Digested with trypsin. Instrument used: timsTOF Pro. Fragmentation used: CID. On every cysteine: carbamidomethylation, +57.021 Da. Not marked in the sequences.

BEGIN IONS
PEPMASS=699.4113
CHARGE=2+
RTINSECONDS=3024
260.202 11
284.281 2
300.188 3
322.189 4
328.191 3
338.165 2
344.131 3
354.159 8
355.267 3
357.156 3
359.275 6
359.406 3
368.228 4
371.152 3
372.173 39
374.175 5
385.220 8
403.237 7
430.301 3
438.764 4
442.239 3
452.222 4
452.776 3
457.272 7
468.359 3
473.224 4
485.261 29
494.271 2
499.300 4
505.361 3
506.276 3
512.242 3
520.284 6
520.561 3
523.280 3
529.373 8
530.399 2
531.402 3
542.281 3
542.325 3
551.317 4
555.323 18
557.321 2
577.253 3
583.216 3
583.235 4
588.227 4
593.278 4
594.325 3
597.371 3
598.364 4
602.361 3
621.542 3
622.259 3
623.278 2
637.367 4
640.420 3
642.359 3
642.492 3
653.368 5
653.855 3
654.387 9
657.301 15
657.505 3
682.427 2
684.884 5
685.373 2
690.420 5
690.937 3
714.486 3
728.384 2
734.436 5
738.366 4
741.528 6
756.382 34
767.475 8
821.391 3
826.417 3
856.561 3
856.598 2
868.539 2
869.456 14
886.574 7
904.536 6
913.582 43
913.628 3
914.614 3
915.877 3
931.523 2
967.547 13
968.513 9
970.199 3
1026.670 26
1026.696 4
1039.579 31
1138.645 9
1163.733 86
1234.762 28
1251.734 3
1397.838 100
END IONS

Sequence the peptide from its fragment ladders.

Precursor: m/z 699.4113; charge: 2+; neutral mass: 1396.808 Da.

y-ion ladder, read starting at the C-terminus, from H2O plus a proton (19.018):
y2 260.202: +241.184 = possibly K + L/I
y3 359.275: +99.073 = V
y4 430.301: +71.026 = A
y5 529.373: +99.072 = V
y7 741.528: +212.155 = possibly L/I + V
y8 856.561: +115.033 = D
y9 913.582: +57.021 = G
y10 1026.670: +113.088 = L/I
y11 1163.733: +137.063 = H
y12 1234.762: +71.029 = A
Last y ion to MH+: 163.05 = Y

b-ion ladder, read starting at the N-terminus, from a single proton (1.007):
b ion 372.173: +371.166 = residues left unassigned
b ion 485.261: +113.088 = L/I
b ion 542.281: +57.020 = G
b ion 657.301: +115.020 = D
b ion 756.382: +99.081 = V
b ion 869.456: +113.074 = L/I
b ion 968.513: +99.057 = V

From these steps alone: YAHLGDVLVAV(241.184 Da). Each L may be isoleucine.

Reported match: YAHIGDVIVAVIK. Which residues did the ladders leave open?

The gap of 241.184 is IK, calculated 241.179.
Calculated mass 1396.808 Da; observed 1396.808 Da.

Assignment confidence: confident, 99%
Peak annotations: 1397.838 p, 1163.733 y11, 913.582 y9, 372.173 b3, 756.382 b7, 1039.579 b10, 485.261 b4, 1234.762 y12, 1026.670 y10, 657.301 b6, 869.456 b8, 260.202 y2, 968.513 b9, 1138.645 b11, 354.159 b3-18, 529.373 y5, 359.275 y3, 741.528 y7, 520.284 b10(2+), 690.420 p-18(2+), 322.189 int AHI, 738.366 b7-18, 1251.734 b12, 328.191 int DVI, 430.301 y4, 856.561 y8, 542.281 b5, 728.384 a7